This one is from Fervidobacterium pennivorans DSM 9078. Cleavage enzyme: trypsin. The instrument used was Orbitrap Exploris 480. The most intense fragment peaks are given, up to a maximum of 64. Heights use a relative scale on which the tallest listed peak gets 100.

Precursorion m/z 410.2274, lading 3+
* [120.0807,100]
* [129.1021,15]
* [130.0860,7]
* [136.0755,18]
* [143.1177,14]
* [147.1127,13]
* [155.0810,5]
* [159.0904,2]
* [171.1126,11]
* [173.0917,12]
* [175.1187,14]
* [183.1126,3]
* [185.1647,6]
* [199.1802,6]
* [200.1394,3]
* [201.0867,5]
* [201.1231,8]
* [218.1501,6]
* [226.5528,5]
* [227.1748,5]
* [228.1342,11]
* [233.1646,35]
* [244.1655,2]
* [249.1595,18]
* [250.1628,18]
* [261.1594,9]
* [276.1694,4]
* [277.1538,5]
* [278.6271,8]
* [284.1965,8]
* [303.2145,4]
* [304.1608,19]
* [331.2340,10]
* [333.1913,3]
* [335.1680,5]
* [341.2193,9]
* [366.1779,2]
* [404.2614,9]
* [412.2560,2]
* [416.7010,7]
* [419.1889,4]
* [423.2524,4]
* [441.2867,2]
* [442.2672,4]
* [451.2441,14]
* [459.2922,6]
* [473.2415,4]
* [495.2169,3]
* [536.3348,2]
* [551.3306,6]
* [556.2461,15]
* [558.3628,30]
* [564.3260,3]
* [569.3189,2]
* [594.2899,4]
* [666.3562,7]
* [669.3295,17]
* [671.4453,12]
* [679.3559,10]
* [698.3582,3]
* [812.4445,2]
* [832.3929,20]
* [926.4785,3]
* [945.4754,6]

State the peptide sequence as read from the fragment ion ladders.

A precursor at m/z 410.2274 with charge 3+ means a neutral mass of 1227.660 Da.

y series, read from the C-terminus, starting from water plus a proton (19.018):
y1 175.1187: +156.1009 = R
y2 304.1608: +129.0421 = E
y3 419.1889: +115.0281 = D
y4 556.2461: +137.0572 = H
y5 669.3295: +113.0834 = L/I
y6 832.3929: +163.0634 = Y
y7 945.4754: +113.0825 = L/I
Last y ion to MH+: 283.19 = a gap, not read here

We read the b series from the N-terminus, starting from a proton (1.007):
b2 171.1126: +170.1053 = maybe A + V, or G + L/I; order not shown
b3 284.1965: +113.0839 = L/I

What the steps support is [gap 170.1053]LLYLHDER; they leave the rest open. Leu and Ile weigh the same, so both are written L.

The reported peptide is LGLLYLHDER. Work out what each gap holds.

The gap of 170.1053 is LG, calculated 170.106.
The peptide's calculated mass is 1227.661 Da.

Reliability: 0.99
Annotation: Imm-Y 136.0755, a2 143.1177, b2 171.1126, y1 175.1187, y4++ 278.6271, b3 284.1965, y2 304.1608, y5++ 335.1680, int(LHD) 366.1779, y6++ 416.7010, y3 419.1889, y7++ 473.2415, int(LHDE) 495.2169, y4 556.2461, y5 669.3295, y6 832.3929, y7 945.4754